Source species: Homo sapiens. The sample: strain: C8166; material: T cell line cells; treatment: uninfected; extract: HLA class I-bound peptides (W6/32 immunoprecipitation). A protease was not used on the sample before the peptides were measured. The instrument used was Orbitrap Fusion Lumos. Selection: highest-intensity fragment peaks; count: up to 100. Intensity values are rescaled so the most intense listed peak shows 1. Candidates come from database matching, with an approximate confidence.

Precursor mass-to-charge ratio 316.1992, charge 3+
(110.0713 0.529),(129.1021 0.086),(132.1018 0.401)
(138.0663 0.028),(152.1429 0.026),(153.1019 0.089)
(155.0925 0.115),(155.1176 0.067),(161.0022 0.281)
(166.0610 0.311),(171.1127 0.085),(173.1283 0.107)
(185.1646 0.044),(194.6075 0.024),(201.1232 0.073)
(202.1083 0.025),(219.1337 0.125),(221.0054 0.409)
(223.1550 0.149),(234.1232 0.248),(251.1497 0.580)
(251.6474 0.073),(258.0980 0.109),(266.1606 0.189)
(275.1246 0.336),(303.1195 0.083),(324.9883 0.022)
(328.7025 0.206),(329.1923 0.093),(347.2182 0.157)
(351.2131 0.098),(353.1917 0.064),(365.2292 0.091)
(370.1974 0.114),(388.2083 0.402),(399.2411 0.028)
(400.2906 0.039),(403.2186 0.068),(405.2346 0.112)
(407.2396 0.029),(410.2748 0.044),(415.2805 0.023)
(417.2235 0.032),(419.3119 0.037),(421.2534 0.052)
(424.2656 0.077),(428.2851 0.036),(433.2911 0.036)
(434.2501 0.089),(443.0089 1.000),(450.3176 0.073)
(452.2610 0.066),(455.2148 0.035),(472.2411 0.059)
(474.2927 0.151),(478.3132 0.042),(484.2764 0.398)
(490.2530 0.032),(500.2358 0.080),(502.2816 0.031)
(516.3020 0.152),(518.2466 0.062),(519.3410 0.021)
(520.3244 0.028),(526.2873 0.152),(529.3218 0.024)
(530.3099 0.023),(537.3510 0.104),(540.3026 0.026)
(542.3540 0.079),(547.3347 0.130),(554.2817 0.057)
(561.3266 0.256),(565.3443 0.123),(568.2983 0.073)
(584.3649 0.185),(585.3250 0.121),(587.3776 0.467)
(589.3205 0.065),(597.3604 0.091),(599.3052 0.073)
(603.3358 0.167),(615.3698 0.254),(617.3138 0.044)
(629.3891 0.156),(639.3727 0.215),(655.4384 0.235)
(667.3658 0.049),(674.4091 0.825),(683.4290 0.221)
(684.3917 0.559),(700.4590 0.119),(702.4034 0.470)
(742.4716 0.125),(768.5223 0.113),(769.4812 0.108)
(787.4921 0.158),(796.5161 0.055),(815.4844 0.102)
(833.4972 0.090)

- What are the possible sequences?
  IHHKVLSL
P(correct): 0.99

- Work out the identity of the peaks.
  - y1, 132.1018
- y2, 219.1337
- y7, 833.4972
- b2, 251.1497
- b3, 388.2083
- b3^2, 194.6075
- b4, 516.3020
- b5, 615.3698
- b7, 815.4844
- y2-H2O, 201.1232
- y5-NH3, 542.3540
- b3-H2O, 370.1974
- b5-H2O, 597.3604
- b7-H2O^2, 399.2411
- a2, 223.1550
- a5, 587.3776
- a7, 787.4921
- internal HKV, 365.2292
- internal HHK, 403.2186
- internal KVLS, 428.2851
- internal HKVL, 478.3132
- imm H, 110.0713